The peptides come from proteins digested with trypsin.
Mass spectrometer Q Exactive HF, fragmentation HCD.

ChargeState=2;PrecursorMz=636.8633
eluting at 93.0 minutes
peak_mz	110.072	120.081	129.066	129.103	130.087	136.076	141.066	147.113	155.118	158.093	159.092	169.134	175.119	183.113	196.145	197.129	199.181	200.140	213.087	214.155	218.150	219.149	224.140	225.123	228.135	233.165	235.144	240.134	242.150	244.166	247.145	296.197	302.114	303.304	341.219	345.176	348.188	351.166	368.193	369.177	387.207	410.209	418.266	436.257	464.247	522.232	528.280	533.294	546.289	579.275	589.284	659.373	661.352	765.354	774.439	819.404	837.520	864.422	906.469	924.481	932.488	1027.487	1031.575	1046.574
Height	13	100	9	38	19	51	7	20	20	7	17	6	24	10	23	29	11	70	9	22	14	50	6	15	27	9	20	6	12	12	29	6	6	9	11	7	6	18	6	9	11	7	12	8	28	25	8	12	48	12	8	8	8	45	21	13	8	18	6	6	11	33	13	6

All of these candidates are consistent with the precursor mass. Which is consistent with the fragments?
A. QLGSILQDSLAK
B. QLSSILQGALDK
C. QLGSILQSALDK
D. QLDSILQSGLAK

A, sequence QLGSILQDSLAK. Matched b and y ion counts: 8 for A, 3 for B, 6 for C and 4 for D.

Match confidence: 0.99
Matched peaks: y2-H2O at 200.140, y1-H2O at 129.103, a2 at 214.155, y7 at 774.439, y1 at 147.113, y1-NH3 at 130.087, b2-NH3 at 225.123, y2 at 218.150, y10 at 1031.575, y4 at 418.266, b2 at 242.150, y5 at 533.294, b4-NH3 at 369.177, y6 at 661.352, b9-H2O at 924.481, b4-H2O at 368.193, b2-H2O at 224.140